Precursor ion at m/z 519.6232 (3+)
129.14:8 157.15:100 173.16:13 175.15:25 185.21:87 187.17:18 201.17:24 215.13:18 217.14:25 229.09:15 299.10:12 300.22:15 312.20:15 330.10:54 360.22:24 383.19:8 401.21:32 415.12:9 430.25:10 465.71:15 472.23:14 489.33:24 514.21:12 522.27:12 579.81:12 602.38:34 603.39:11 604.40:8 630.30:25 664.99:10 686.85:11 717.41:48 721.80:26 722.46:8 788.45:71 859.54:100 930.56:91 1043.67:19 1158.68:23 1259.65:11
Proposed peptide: LAITDLAAADIEGKR [almost certain, 99%]
Formula: C67H117N19O23; Cleavages seen: 13 of 14; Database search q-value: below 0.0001; Protein match: Phosphoglycerate kinase (AB1Y20_015805, A0AB34K1V0); Location: 4-18; Observed mass: 1555.848 Da
Assigned peaks: 157.15 a2 or y1-H2O, 175.15 y1, 185.21 b2, 360.22 y3, 430.25 y8++, 465.71 y9++, 472.23 y4-NH3, 489.33 y4, 522.27 y10++, 579.81 y11++, 602.38 y5, 603.39 y5 isotope, 630.30 y12++, 686.85 y13++, 717.41 y6, 722.46 y14++, 788.45 y7, 859.54 y8, 930.56 y9, 1043.67 y10, 1158.68 y11, 1259.65 y12

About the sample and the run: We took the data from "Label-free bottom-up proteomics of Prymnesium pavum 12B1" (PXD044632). Sample: Prymnesium parvum. Enzyme: trypsin. These are HCD spectra acquired on Orbitrap Fusion. MS2 resolution: low (0.5 m/z tolerance).